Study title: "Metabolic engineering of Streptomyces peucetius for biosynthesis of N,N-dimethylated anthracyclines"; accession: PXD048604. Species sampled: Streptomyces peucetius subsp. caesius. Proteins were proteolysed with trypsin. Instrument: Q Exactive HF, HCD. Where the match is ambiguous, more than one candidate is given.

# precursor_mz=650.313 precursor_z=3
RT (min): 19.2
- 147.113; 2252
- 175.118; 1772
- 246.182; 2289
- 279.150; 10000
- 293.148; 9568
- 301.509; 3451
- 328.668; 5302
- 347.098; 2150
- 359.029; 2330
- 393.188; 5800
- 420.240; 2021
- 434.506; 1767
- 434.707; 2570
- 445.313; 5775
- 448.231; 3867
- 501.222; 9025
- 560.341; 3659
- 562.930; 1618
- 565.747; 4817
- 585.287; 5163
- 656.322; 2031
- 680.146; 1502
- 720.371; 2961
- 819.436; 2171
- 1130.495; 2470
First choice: RQYHAETDEVC(cam)N(deam)AKVK (very high, 98%)
PTMs: carbamidomethylation on C11 and deamidation on N12; Elemental formula: C81H129N25O29S; Explained intensity: 72%; Bonds covered: 11 of 15; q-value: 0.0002
Fragment annotation: 147.113: y1, 246.182: y2, 293.148: b4++, 328.668: b5++, 393.188: b6++, 434.707: b7-H2O++, 445.313: y4, 448.231: b3, 501.222: b8++, 560.341: y5, 565.747: b9++, 585.287: b4, 656.322: b5, 720.371: y6, 819.436: y7, 1130.495: b9